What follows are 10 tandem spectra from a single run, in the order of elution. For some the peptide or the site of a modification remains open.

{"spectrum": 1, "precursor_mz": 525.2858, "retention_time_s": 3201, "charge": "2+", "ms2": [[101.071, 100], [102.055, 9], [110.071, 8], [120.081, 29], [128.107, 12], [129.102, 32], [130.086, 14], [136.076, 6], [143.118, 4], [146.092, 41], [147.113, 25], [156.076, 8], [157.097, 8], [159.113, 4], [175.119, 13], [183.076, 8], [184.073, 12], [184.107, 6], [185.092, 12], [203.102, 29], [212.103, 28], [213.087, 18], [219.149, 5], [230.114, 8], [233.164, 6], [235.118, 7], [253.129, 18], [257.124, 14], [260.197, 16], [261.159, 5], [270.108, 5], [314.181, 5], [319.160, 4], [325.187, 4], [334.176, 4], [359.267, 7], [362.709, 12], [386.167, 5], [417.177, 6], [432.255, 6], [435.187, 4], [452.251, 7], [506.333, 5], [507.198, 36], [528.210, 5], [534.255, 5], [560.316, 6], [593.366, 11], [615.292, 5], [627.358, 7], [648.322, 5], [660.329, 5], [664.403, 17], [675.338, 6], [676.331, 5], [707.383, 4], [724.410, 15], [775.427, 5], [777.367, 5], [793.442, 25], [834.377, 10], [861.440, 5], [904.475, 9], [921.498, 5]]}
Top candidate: [+57.0215]-AQEASFVLK 90%
Molecular formula: C47H76N12O15
Monoisotopic mass: 1048.5553 Da
Bond coverage: 8 of 8
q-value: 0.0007
Protein match: PSI-G (D9Q98_001880, A0A9D4TVG8)
Identified fragments: a1 101.07, immonium E 102.06, immonium F 120.08, y1-18 129.10, y1-17 130.09, y1 147.11, b2 257.12, y2 260.20, internal-SFV 334.18, y3 359.27, b3 386.17, internal-EASF 435.19, y8-18(2+) 452.25, y4 506.33, y5 593.37, y6 664.40, y7-18 775.43, y7 793.44, y8-17 904.48, y8 921.50

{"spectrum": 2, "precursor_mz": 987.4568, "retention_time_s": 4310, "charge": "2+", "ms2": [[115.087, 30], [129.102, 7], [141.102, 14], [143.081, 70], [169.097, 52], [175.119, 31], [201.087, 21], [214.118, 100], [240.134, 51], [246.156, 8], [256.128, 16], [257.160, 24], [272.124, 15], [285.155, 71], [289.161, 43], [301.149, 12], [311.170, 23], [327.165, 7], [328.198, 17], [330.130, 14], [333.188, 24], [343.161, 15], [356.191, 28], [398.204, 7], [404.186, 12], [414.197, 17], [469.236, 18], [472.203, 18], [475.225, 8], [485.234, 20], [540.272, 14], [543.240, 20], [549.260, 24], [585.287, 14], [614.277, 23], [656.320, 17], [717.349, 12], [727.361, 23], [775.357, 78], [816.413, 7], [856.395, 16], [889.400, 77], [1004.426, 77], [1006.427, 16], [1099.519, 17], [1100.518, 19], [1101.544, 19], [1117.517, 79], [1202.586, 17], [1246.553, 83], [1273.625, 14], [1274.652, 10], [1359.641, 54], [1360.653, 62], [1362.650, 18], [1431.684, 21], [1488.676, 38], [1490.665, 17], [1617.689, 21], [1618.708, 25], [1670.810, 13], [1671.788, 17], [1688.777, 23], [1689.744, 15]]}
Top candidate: AAAAAEELELDNPESESAR as its M+1 isotope 99%
Molecular formula: C80H129N23O35
Monoisotopic mass: 1971.9021 Da
Bond coverage: 15 of 18
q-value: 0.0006
Protein match: Rubredoxin-like domain-containing protein (D9Q98_005525, A0A9D4TLZ0)
Identified fragments: a2 115.09, b2 143.08, y1 175.12, internal-AE 201.09, b3 214.12, y2 246.16, a4 257.16, internal-AAE 272.12, b4 285.16, a5 328.20, internal-AEE 330.13, y3 333.19, internal-LDN 343.16, b5 356.19, internal-ELDN 472.20, b6 485.23, y5 549.26, b7 614.28, b8 727.36, y7 775.36, y8 889.40, y9 1004.43, y10 1117.52, y11 1246.55, y12 1359.64, y12 isotope 1360.65, y13 1488.68

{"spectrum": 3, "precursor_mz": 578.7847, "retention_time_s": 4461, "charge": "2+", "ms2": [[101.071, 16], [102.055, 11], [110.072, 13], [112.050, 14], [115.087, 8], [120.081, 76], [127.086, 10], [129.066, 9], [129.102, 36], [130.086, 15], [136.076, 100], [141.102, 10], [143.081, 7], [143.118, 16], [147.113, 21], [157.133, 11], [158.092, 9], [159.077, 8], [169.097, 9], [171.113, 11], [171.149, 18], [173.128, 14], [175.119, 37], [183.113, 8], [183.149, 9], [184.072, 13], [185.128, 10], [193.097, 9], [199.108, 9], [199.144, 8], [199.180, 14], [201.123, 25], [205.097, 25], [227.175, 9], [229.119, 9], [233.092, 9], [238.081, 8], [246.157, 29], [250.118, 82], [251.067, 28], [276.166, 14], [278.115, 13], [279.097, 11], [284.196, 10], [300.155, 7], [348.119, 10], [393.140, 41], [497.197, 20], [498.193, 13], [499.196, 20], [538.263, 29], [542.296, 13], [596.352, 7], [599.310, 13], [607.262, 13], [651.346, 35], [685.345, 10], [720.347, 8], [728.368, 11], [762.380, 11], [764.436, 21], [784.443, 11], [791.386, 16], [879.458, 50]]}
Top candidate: [+57.0215]-GYDIIYEAR 70%
Identified fragments: immonium E 102.06, immonium Y 136.08, y1-17 158.09, y1 175.12, y2 246.16, a2 250.12, b2 278.12, b3 393.14, y4 538.26, y5 651.35, y6 764.44, y7 879.46

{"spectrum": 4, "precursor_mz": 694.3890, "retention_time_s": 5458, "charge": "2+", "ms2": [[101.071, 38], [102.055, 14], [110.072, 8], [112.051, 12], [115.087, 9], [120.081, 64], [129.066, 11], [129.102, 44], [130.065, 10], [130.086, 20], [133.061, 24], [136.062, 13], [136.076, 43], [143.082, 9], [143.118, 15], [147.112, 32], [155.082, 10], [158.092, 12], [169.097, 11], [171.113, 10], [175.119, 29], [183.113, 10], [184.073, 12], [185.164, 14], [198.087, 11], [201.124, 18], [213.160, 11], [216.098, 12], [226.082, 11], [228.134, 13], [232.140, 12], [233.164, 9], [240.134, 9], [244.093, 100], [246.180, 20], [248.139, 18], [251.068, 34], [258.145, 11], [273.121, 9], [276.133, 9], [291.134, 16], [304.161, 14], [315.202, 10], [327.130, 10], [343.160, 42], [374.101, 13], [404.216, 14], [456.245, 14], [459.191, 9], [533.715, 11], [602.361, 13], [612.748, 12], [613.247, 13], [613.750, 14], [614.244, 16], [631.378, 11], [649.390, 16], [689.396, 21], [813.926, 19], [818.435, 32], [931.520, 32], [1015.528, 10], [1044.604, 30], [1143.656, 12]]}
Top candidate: DQVLLESTGVIGR as its M+1 isotope 90%
Molecular formula: C59H103N17O21
Monoisotopic mass: 1385.7514 Da
Bond coverage: 8 of 12
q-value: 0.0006
Protein match: Arginine biosynthesis bifunctional protein ArgJ, chloroplastic (D9Q98_001810, A0A9D4Z0M1)
Identified fragments: immonium Q 101.07, immonium E 102.06, y1-17 158.09, y1 175.12, a2 216.10, b2-18 226.08, y2 232.14, internal-TGV-18 240.13, b2 244.09, internal-TGV 258.15, b3 343.16, b4 456.25, y6 602.36, y7 689.40, y8 818.44, y9 931.52, y10 1044.60

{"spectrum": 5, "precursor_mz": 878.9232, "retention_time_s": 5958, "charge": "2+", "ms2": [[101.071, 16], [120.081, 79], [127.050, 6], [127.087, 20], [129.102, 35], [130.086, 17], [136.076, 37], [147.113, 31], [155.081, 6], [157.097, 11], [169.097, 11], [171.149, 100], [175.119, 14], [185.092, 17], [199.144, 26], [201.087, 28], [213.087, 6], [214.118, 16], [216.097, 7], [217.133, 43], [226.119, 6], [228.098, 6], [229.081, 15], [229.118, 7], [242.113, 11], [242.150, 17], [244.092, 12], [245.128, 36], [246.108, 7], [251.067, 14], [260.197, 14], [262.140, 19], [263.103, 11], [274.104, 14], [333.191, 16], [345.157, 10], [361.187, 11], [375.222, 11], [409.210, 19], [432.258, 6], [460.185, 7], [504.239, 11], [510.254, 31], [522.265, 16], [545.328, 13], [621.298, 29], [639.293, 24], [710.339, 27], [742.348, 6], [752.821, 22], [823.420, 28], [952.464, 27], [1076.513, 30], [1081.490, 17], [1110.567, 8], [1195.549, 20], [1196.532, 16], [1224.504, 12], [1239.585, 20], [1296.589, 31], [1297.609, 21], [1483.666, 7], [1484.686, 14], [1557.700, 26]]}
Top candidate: VVGGFTNEELAETFDK as its M+1 isotope 99%
Molecular formula: C78H118N18O28
Monoisotopic mass: 1754.8363 Da
Bond coverage: 12 of 15
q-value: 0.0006
Protein match: 6-phosphogluconate dehydrogenase, decarboxylating (D9Q98_001144, A0A9D4TZ99)
Identified fragments: immonium F 120.08, y1-18 129.10, y1-17 130.09, y1 147.11, internal-VG 157.10, a2 171.15, b2 199.14, internal-AE 201.09, internal-VGG 214.12, internal-TN 216.10, internal-NE 244.09, y2 262.14, internal-FD 263.10, internal-VGGF 361.19, y3 409.21, y4 510.25, y5-18 621.30, y5 639.29, y6 710.34, y7 823.42, y8 952.46, y9 1081.49, y10 1195.55, y11 1296.59, y13-17 1483.67, y14 1557.70

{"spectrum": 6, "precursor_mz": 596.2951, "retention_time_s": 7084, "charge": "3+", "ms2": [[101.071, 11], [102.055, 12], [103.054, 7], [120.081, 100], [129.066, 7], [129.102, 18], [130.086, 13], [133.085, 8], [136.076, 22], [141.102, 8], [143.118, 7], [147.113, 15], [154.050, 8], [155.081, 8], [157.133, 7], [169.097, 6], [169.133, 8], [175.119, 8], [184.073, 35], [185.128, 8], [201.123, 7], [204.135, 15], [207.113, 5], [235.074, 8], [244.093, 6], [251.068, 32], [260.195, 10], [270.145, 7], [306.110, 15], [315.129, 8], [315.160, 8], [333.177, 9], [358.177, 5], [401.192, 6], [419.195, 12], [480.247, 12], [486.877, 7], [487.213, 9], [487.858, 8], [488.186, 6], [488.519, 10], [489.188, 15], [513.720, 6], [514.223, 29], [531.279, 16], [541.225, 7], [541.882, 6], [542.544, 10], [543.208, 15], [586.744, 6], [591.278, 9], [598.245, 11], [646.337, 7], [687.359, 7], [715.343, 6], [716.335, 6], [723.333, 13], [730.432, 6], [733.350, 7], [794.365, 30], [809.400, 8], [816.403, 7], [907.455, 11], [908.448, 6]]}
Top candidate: SM[+15.9949]AILNSFIADQFE[+57.0215]K 75%
Identified fragments: immonium Q 101.07, immonium F 120.08, y1-18 129.10, y1-17 130.09, y1 147.11, b2 235.07, b3 306.11, internal-ADQ 315.13, y2 333.18, b4-18 401.19, b4 419.20, y3 480.25, y4-17 591.28, b7-18 715.34, b7-17 716.34, y5 723.33, b7 733.35, y6 794.37, y7 907.46

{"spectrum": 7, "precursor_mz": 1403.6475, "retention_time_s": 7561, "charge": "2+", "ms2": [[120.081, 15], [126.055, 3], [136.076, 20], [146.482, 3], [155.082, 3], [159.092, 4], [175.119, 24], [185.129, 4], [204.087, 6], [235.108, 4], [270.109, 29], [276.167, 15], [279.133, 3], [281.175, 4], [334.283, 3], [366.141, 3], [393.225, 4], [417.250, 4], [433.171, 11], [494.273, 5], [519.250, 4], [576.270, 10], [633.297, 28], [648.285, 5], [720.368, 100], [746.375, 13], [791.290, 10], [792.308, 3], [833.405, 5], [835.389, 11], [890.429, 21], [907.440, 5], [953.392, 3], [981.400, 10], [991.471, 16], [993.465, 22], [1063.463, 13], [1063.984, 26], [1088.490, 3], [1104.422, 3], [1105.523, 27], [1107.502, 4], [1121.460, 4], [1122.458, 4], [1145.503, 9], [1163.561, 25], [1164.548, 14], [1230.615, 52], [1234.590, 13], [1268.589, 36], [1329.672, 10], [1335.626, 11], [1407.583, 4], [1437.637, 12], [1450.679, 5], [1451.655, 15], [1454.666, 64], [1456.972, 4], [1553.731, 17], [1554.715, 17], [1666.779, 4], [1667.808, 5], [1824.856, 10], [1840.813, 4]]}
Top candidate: AIFDM[+15.9949]GSNEGTLVWYNTGSLGGGGETR as its M+1 isotope 99%
Molecular formula: C120H181N33O43S
Monoisotopic mass: 2804.2712 Da
Bond coverage: 15 of 26
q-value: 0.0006
Protein match: Uncharacterized protein (D9Q98_006435, A0A9D4TKD1)
Identified fragments: immonium F 120.08, immonium Y 136.08, immonium W 159.09, y1 175.12, b2 185.13, y2 276.17, y5 519.25, y6 576.27, y7 633.30, y8 746.38, y9 833.41, y10 890.43, b9 981.40, y11 991.47, y12-17 1088.49, y12 1105.52, b11-18 1121.46, b11-17 1122.46, y13 1268.59, y14-17 1437.64, y14 1454.67, y15 1553.73, y18 1824.86

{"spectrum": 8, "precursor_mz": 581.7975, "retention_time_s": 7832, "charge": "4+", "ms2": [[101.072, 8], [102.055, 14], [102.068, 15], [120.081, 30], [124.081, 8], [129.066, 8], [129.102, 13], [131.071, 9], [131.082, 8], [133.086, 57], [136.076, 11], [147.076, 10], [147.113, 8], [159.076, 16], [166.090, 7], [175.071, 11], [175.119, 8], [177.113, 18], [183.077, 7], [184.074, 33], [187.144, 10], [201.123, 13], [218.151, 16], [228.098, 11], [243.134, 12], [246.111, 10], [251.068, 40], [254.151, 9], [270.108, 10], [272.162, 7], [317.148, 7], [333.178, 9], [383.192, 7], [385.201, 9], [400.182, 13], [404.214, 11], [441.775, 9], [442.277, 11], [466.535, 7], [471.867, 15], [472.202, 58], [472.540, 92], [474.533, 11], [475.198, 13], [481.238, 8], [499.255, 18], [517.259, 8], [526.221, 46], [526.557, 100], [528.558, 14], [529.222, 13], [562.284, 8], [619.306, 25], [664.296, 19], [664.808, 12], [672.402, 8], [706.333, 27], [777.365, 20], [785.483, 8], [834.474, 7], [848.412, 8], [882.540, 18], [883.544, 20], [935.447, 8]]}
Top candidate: SSAATVLSSLSALEASAASGSAADAK as its M+1 isotope 99%
Molecular formula: C95H163N27O40
Monoisotopic mass: 2322.1551 Da
Bond coverage: 14 of 25
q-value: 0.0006
Protein match: Maintenance of Photosystem II under High light 2 C-terminal domain-containing protein (D9Q98_007753, A0A9D4THD4)
Identified fragments: immonium E 102.06, y1-18 129.10, a2 147.08, y1 147.11, b2 175.07, y2-17 201.12, y2 218.15, b3-18 228.10, b3 246.11, internal-ATV-18 254.15, internal-ATV 272.16, b4 317.15, y3 333.18, b5-18 400.18, y4 404.21, b6-18 499.26, b6 517.26, y6 562.28, y7 619.31, y8 706.33, y9 777.37, y10 848.41, y11 935.45

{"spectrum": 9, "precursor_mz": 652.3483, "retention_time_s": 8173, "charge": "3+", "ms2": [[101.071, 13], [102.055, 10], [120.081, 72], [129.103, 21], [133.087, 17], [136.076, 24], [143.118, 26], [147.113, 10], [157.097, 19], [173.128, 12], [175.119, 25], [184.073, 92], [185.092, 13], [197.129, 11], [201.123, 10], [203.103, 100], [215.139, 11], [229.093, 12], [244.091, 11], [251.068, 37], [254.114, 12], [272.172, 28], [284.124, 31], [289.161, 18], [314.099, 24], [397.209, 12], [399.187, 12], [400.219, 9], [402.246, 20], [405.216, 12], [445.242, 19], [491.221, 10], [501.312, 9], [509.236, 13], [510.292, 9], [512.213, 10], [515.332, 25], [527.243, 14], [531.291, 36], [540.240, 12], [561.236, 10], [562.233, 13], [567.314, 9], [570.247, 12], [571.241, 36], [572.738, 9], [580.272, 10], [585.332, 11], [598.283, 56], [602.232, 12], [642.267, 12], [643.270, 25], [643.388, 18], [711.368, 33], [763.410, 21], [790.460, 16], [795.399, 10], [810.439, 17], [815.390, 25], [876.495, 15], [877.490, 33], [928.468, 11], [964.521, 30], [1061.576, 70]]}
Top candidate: [+57.0215]-GNPADLLGVPSSFQILNR 70%
Identified fragments: immonium Q 101.07, immonium F 120.08, y1 175.12, b2 229.09, internal-PAD 284.12, y2 289.16, internal-PADL 397.21, y3 402.25, internal-PADLL 510.29, b5 512.21, y4 515.33, y9(2+) 531.29, internal-PADLLG 567.31, y5 643.39, y6 790.46, b8 795.40, y7 877.49, y8 964.52, y9 1061.58

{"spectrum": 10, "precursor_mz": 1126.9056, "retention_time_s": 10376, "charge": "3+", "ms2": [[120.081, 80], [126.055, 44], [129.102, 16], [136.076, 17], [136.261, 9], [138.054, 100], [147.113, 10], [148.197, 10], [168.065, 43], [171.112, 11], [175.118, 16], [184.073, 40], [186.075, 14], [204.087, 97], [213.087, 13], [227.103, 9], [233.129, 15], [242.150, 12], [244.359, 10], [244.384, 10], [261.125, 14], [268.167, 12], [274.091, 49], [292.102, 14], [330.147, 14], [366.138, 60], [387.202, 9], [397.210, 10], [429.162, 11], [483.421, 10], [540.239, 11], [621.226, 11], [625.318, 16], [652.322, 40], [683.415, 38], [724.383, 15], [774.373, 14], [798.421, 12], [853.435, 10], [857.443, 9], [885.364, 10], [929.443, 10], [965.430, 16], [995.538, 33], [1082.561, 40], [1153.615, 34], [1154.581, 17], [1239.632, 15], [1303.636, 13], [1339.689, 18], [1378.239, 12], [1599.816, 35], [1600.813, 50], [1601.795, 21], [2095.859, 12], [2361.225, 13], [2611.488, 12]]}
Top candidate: VAGQDSVSLLTLSEETFPYSVASGTLVDLSYK as its M+2 isotope 90%
Molecular formula: C151H238N34O53
Monoisotopic mass: 3375.6973 Da
Bond coverage: 11 of 31
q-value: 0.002
Protein match: Ysc84 actin-binding domain-containing protein (D9Q98_010140, A0A9D4TN41)
Identified fragments: immonium F 120.08, y1-18 129.10, immonium Y 136.08, y1 147.11, b2 171.11, y3 397.21, b6-18 540.24, y5 625.32, y6 724.38, b9 857.44, y9 995.54, y10 1082.56, y11 1153.62, y13 1339.69, y15 1599.82, y15 isotope 1600.81

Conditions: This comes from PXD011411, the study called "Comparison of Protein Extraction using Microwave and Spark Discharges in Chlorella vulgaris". The sample was prepared from Chlorella vulgaris. Digestion was done with trypsin. Which instrument and fragmentation? Q Exactive and HCD.